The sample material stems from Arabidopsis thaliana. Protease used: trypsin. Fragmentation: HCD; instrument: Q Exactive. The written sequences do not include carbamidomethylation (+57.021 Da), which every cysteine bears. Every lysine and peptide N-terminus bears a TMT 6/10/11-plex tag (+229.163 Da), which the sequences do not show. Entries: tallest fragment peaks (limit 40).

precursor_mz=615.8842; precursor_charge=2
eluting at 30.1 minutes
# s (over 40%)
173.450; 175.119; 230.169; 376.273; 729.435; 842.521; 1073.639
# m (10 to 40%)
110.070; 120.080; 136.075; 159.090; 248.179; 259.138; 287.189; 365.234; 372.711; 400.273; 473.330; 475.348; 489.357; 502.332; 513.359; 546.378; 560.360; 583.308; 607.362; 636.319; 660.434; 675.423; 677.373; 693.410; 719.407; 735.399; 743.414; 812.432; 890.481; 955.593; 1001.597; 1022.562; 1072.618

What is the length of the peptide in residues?
9 residues in total.

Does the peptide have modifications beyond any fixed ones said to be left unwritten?
No modification to report.

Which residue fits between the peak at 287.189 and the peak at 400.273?
Peak-to-peak difference 113.084; matches leucine or isoleucine (L/I), residue mass 113.084.

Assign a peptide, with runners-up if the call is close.
- GLISEIITR (almost certain)

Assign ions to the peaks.
mz,ion
175.119,y1
230.169,intact tag
259.138,y2-NH3
287.189,b1
400.273,b2
502.332,y4
513.359,b3
607.362,prec-NH3^2
729.435,b5
842.521,b6
955.593,b7

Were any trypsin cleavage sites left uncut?
No missed cleavages.